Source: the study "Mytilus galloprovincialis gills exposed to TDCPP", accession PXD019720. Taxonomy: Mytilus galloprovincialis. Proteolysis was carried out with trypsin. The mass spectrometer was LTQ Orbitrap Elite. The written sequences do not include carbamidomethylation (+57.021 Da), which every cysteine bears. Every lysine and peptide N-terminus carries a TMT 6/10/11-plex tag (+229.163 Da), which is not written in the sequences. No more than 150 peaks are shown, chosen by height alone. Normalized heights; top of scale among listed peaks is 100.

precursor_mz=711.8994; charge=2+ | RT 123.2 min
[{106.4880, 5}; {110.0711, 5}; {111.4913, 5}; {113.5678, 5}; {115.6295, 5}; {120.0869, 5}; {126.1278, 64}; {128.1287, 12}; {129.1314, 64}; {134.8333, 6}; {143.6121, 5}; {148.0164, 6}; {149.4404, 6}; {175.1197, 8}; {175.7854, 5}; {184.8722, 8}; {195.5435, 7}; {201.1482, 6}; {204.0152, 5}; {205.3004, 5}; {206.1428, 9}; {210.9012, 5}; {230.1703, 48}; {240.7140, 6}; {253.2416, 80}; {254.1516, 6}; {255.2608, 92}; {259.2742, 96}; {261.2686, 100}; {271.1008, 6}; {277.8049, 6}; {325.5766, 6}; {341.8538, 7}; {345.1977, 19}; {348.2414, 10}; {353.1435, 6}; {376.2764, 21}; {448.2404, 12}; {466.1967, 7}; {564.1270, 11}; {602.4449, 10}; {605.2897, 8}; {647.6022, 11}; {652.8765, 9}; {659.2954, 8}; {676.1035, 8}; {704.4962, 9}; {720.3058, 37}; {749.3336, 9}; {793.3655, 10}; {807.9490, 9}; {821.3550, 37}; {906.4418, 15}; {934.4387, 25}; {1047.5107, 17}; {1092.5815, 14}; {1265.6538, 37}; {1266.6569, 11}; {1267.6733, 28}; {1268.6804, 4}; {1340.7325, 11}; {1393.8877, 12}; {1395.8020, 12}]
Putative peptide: DMEDTILK - 95%
Mods: only the fixed ones
Precursor mass error: +0.1 ppm
Bond coverage: 5 of 7
Protein: Meiosis-specific nuclear structural protein 1 (MGAL_10B002829, A0A8B6FQY4)
Taxon: Mytilus galloprovincialis
Measured neutral mass: 1421.784 Da
Labelled peaks: [(376.2764, "y1"), (602.4449, "y3"), (345.1977, "b1"), (720.3058, "b4"), (821.3550, "b5"), (934.4387, "b6"), (448.2404, "a2"), (793.3655, "a5"), (906.4418, "a6"), (230.1703, "whole tag"), (126.1278, "reporter"), (128.1287, "reporter"), (129.1314, "reporter")]